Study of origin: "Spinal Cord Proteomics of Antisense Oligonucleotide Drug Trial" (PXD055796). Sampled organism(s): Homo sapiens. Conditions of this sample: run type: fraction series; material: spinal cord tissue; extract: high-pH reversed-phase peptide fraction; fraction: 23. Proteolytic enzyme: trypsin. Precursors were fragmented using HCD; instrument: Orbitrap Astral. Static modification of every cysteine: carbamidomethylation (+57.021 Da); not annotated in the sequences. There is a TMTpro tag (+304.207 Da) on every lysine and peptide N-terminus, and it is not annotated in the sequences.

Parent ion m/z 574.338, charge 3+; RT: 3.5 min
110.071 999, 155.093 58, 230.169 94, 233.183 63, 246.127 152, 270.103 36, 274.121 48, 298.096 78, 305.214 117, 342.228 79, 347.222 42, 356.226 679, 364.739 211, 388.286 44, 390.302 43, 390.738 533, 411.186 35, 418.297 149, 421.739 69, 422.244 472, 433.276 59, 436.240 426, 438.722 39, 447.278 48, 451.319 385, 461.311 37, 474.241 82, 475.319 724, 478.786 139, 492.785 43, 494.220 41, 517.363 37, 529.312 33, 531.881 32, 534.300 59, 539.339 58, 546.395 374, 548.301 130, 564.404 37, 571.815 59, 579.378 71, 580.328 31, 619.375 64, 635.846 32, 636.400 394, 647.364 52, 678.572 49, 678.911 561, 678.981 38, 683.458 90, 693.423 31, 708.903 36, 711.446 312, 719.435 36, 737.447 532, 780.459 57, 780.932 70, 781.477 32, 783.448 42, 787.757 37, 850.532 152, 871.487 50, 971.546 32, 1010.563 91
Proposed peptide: LGVHCITGQK (very strong)
Molecular formula: C63[13C]14H131N17[15N]4O20S
Bonds covered: 8 of 9
Taxon: Homo sapiens
Measured neutral mass: 1719.992 Da
Peaks accounted for:
ion	m/z
imm(H)	110.071
internal CI-28	246.127
internal HC-28	270.103
internal CI	274.121
internal HC	298.096
intact tag	305.214
b4-18^2	347.222
b4^2	356.226
a1	390.302
b1	418.297
b5^2	436.240
y1	451.319
b2	475.319
b6^2	492.785
b7-18^2	534.300
a3	546.395
b8^2	571.815
y2	579.378
y3-17	619.375
b9^2	635.846
y3	636.400
b4	711.446
y4-18	719.435
y4	737.447
y5	850.532
b5	871.487
y6	1010.563